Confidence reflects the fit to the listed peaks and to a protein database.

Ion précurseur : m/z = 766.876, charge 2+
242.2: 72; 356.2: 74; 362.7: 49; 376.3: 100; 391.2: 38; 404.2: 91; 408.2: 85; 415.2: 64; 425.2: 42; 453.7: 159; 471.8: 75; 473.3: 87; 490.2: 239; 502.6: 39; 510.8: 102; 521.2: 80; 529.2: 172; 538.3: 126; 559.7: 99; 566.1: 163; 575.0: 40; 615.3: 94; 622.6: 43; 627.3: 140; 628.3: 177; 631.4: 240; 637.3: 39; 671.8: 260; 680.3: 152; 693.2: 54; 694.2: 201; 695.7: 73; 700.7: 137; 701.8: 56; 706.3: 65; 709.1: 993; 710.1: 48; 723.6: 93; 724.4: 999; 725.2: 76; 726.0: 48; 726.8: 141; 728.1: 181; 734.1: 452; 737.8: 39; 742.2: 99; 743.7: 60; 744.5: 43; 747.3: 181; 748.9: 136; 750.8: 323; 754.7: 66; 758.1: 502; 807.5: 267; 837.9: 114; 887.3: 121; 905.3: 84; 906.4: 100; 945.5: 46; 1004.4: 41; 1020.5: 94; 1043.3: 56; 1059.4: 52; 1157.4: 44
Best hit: [+42.0106]-MLQNVT[+79.9663]PHNK[+229.1629] (firm, 99%)
Modified residues: acetylation on the N-terminus, phosphorylation on T6 and a TMT 6/10/11-plex tag on K10
Formula: C60[13C]4H107N17[15N]O21PS
Intensity explained: 46%
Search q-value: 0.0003
From protein: Bromodomain-containing protein 2 (BRD2, P25440)
Position in protein: 1-10
Protein's organism: Homo sapiens
Observed mass: 1531.737 Da
Peak identities:
242.2: 72 <none>; 356.2: 74 <none>; 362.7: 49 <none>; 376.3: 100 <y1>; 391.2: 38 <none>; 404.2: 91 <y5-H3PO4++>; 408.2: 85 <none>; 415.2: 64 <b3>; 425.2: 42 <none>; 453.7: 159 <y6-H3PO4++ or y5++>; 471.8: 75 <none>; 473.3: 87 <b8-H3PO4++ or y2-NH3>; 490.2: 239 <y2>; 502.6: 39 <y6++>; 510.8: 102 <y7-H3PO4++>; 521.2: 80 <none>; 529.2: 172 <b4>; 538.3: 126 <none>; 559.7: 99 <y7++>; 566.1: 163 <none>; 575.0: 40 <y8-H3PO4++>; 615.3: 94 <none>; 622.6: 43 <none>; 627.3: 140 <y3>; 628.3: 177 <b5>; 631.4: 240 <y9-H3PO4++>; 637.3: 39 <none>; 671.8: 260 <none>; 680.3: 152 <y9++>; 693.2: 54 <none>; 694.2: 201 <none>; 695.7: 73 <none>; 700.7: 137 <none>; 701.8: 56 <none>; 706.3: 65 <none>; 709.1: 993 <none>; 710.1: 48 <none>; 723.6: 93 <none>; 724.4: 999 <y4>; 725.2: 76 <y4 isotope>; 726.0: 48 <none>; 726.8: 141 <none>; 728.1: 181 <none>; 734.1: 452 <none>; 737.8: 39 <none>; 742.2: 99 <none>; 743.7: 60 <none>; 744.5: 43 <none>; 747.3: 181 <none>; 748.9: 136 <none>; 750.8: 323 <none>; 754.7: 66 <none>; 758.1: 502 <prec-H2O++>; 807.5: 267 <y5-H3PO4>; 837.9: 114 <none>; 887.3: 121 <none>; 905.3: 84 <y5>; 906.4: 100 <y6-H3PO4>; 945.5: 46 <b8-H3PO4>; 1004.4: 41 <y6>; 1020.5: 94 <y7-H3PO4>; 1043.3: 56 <b8>; 1059.4: 52 <b9-H3PO4>; 1157.4: 44 <b9>

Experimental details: The sample comes from Homo sapiens. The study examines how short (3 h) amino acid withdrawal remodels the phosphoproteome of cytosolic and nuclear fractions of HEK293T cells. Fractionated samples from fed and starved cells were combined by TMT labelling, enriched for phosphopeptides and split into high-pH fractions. Sample conditions: strain: HEK293T; material: cells; extract: phosphopeptide enrichment (Fe-NTA); fraction: 4. Digest: trypsin. Run on Orbitrap Fusion Lumos, fragmented with CID. Fragment masses are of low resolution, good to about 0.5 m/z.